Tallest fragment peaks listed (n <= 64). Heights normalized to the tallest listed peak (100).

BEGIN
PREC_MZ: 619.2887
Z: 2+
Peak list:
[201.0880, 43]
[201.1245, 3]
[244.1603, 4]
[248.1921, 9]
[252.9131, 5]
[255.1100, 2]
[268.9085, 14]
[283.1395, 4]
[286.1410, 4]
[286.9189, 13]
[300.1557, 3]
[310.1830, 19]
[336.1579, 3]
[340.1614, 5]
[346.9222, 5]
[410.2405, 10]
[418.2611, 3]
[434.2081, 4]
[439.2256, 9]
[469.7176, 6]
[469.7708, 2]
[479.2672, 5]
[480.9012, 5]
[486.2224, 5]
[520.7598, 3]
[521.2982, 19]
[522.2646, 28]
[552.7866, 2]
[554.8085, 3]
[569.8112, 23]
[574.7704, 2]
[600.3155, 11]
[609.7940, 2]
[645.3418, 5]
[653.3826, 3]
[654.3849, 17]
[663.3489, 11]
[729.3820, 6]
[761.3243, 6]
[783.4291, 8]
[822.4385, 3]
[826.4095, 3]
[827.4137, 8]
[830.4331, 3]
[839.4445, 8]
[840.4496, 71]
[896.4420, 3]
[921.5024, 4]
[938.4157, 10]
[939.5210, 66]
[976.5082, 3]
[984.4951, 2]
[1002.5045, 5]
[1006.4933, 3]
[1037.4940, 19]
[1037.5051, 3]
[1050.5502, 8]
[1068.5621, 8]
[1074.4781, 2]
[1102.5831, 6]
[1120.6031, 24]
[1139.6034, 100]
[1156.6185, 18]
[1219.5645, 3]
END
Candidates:
1. AEVGEK(+4.03)T(+79.97)EER(+6.02) [0.99]
PTMs: a SILAC label on K6, phosphorylation on T7 and a heavy SILAC label on R10 | Elemental formula: C40[13C]6H75[2H]4N14O23P | Theoretical neutral mass: 1236.5632 Da | Share of listed intensity explained: 45% | Cleavages seen: 5 of 9 | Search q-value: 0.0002 | Protein match: Lamina-associated polypeptide 2, isoforms beta/gamma (TMPO, P42167) | Organism: Homo sapiens
Fragment assignments: [(201.09, "b2"), (286.14, "internal EVG"), (300.16, "b3"), (310.18, "y2"), (418.26, "internal VGEK(+4.03)"), (439.23, "y3"), (469.72, "y7++"), (486.22, "b5"), (522.26, "y4-H3PO4"), (574.77, "y9-H2O++"), (654.38, "y5-H3PO4"), (783.43, "y6-H3PO4"), (830.43, "b8-H3PO4"), (840.45, "y7-H3PO4"), (938.42, "y7"), (939.52, "y8-H3PO4"), (1037.49, "y8"), (1068.56, "y9-H3PO4")]

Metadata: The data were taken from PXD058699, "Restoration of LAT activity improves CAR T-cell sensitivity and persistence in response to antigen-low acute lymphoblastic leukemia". Organism: Homo sapiens. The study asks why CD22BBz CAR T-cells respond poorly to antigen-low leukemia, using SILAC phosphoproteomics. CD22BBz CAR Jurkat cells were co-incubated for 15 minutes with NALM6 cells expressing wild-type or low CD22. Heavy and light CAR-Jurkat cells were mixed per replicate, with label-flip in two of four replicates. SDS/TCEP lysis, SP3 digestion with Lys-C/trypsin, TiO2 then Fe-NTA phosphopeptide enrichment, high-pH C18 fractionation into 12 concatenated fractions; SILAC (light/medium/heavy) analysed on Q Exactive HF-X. Peptides were produced with trypsin as the protease. Which instrument? Q Exactive HF-X. Peaks come from MaxQuant's processed lists, in which most multiply charged fragments are given as 1+.